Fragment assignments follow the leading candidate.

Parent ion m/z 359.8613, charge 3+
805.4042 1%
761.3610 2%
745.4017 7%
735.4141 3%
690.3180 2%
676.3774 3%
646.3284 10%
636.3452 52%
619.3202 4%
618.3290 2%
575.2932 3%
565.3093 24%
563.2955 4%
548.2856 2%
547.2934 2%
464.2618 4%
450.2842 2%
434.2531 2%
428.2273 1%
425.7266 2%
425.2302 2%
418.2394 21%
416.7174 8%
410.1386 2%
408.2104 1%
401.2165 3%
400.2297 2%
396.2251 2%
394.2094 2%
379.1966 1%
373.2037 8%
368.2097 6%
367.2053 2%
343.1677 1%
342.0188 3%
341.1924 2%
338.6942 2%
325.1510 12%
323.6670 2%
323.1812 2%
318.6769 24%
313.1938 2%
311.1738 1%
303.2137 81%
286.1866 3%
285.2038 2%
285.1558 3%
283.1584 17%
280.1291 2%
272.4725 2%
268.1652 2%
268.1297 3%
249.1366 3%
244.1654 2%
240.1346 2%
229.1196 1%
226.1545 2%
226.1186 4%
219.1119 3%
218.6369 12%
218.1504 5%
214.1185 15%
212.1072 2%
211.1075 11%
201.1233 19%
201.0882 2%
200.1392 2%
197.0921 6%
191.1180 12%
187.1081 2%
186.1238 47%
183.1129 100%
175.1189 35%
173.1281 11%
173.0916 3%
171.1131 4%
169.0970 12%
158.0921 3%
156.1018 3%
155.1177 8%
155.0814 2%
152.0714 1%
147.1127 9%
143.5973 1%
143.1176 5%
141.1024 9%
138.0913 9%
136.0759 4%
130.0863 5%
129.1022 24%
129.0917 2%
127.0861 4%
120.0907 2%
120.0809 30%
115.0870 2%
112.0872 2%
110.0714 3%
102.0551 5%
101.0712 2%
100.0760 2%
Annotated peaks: y1 = 175.12, y2 = 303.21, y3 = 418.24, y4 = 565.31, y4++ = 283.16, y5 = 636.35, y5++ = 318.68, y6 = 735.41, y6++ = 368.21, y7++ = 425.23, b2 = 229.12, y1-NH3 = 158.09, y2-H2O = 285.20, y2-NH3 = 286.19, y2-NH3++ = 143.60, y3-H2O = 400.23, y3-NH3 = 401.22, y4-H2O = 547.29, y4-NH3 = 548.29, y5-H2O = 618.33, y5-NH3 = 619.32, y7-NH3++ = 416.72, b2-H2O = 211.11, b3-H2O = 325.15, a1 = 102.06, a2 = 201.12, internal VA-CO = 143.12, internal VA = 171.11, internal VN-CO = 186.12, internal AF-CO = 191.12, internal VN = 214.12, internal AF = 219.11, internal NVA = 285.16, imm(R-NH3) = 112.09, imm(F) = 120.08
Leading candidate: EVNVAFDKR (almost certain, 99%)
Calculated monoisotopic mass: 1076.5615 Da
Explained intensity: 58%
Cleavages seen: 7 of 8
Measured neutral mass: 1076.562 Da

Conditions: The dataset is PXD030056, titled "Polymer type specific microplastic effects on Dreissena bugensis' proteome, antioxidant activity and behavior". The sample was sourced from Dreissena rostriformis bugensis. The sample: material: digestive gland. Protein cleavage by trypsin. Which instrument? Q Exactive HF-X.